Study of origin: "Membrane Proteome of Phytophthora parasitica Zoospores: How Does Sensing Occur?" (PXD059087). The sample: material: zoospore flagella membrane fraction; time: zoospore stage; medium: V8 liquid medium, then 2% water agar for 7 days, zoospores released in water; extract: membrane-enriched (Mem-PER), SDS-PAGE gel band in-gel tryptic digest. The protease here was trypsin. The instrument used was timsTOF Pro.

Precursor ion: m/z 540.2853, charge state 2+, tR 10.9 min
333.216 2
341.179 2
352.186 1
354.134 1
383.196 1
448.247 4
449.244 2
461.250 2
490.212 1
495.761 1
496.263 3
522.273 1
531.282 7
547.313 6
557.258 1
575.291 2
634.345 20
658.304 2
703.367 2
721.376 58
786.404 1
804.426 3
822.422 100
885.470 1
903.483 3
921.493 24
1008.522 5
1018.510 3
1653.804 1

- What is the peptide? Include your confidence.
  ASVTSSVDSVK
Probability correct: 0.99

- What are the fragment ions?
  822.422 is y8; 721.376 is y7; 921.493 is y9; 634.345 is y6; 531.282 is precursor-18^2; 547.313 is y5; 1008.522 is y10; 448.247 is y4; 903.483 is y9-18; 341.179 is b4-18; 333.216 is y3; 703.367 is y7-18; 461.250 is y9^2; 352.186 is y7-18^2; 495.761 is y10-18^2

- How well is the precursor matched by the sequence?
  The mass error is +5.0 ppm, as the calculated m/z is 540.2826.